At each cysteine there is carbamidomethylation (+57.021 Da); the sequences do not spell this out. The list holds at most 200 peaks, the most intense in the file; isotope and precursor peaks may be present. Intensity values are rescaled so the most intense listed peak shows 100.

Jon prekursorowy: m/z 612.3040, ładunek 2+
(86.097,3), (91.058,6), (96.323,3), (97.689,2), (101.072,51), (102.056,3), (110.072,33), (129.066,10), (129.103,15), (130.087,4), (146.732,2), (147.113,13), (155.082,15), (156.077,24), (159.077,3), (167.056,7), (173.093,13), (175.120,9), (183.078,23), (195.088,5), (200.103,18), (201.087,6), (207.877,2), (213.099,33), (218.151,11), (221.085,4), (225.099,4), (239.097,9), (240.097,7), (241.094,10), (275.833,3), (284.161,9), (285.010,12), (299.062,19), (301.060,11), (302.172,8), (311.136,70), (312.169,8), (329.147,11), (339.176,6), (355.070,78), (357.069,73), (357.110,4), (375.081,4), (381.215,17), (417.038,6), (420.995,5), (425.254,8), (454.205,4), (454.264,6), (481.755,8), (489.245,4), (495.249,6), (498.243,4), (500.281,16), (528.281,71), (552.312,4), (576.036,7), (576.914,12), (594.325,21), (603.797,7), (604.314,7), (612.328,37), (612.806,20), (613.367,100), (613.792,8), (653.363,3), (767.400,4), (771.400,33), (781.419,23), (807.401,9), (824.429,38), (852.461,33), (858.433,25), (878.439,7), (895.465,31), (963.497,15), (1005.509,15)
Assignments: 147.113 is y1+ +K, 218.151 is y2+ +A, 381.215 is y3+ +Y, 552.312 is y4+ +K(carb), 653.363 is y5+ +T, 767.400 is y6+ +N, 824.429 is y7+ +G, 895.465 is y8+ +A, 201.087 is b2+ +EA, 329.147 is b3+ +Q, 129.103 is y1-H2O+, 130.087 is y1-NH3+, 807.401 is y7-NH3+, 878.439 is y8-NH3+, 1005.509 is y9-H2O+, 183.078 is b2-H2O+, 311.136 is b3-H2O+, 102.056 is a1+, 173.093 is a2+, 603.797 is parent-NH3++, 101.072 is imm. Q
Leading candidate: EAQAGNTK(carb)YAK
ID confidence: 0.90
Precursor error: -0.6 ppm; Bonds covered: 9 of 10; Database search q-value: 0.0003; Precursor neutral mass: 1222.593 Da; Order not shown by the fragments: E1-A2

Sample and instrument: Sample organism: Enterobacter cloacae. Sample details: strain: ATCC 23355; material: cell lysate; extract: streptavidin enrichment of click-labelled proteins. The digest was prepared with trypsin. Source instrument: Q Exactive Plus. Fragments with a clear isotope pattern were recalculated as singly charged ions.